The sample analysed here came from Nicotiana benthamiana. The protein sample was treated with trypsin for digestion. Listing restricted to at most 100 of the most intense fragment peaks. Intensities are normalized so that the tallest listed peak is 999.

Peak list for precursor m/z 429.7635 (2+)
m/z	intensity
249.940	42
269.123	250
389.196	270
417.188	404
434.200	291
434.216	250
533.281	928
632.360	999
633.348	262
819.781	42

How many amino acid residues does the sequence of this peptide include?
7 residues.

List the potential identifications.
1) LLVVMQR (99%)

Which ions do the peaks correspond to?
434.216 y3; 533.281 y4; 632.360 y5; 417.188 y3-NH3

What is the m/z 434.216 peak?
m/z 434.216, ion y3, the last 3 residues (MQR), charge 1+.

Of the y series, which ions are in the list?
y3, y4 and y5.